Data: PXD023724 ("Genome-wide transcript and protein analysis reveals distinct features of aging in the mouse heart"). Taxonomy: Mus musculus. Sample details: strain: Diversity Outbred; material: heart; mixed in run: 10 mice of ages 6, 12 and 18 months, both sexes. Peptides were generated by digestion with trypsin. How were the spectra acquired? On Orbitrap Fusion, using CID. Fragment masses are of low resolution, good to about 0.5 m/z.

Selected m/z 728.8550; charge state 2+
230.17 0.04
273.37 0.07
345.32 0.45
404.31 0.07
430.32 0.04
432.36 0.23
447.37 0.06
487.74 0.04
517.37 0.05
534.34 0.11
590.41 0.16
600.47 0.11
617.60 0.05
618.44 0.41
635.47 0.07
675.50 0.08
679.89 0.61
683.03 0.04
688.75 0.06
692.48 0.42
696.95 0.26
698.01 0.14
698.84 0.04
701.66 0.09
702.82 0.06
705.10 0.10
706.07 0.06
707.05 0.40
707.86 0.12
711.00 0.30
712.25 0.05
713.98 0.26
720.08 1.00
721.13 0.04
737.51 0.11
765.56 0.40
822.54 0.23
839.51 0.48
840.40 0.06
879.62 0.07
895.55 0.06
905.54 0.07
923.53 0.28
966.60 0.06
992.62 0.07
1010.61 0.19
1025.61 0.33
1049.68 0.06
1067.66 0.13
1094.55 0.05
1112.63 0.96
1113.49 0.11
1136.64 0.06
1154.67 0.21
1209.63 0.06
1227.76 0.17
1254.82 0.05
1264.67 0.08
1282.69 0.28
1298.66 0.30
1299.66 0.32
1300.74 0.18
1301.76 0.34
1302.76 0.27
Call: [TMT6plex]-N[Deamidated]SWFGTSGSQR, high
Elemental formula: C60[13C]4H94N17[15N]O21
Explained intensity: 62%
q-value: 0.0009
Protein: Serine protease HTRA2, mitochondrial (Htra2, Q9JIY5)
Position in protein: 349-359
Organism: Mus musculus
Precursor neutral mass: 1455.695 Da
Assignments: {"345.32": "b1", "404.31": "a2", "430.32": "y4-17", "432.36": "b2", "447.37": "y4", "517.37": "y5-17", "534.34": "y5", "590.41": "a3", "600.47": "b3-18", "618.44": "b3", "635.47": "y6", "675.50": "y7-17", "692.48": "y7", "720.08": "precursor-18(2+)", "737.51": "a4", "765.56": "b4", "822.54": "b5", "839.51": "y8", "840.40": "y8 isotope", "895.55": "a6", "905.54": "b6-18", "923.53": "b6", "992.62": "b7-18", "1010.61": "b7", "1025.61": "y9", "1049.68": "b8-18", "1067.66": "b8", "1094.55": "y10-18", "1112.63": "y10", "1113.49": "y10 isotope", "1136.64": "b9-18", "1154.67": "b9", "1264.67": "b10-18", "1282.69": "b10"}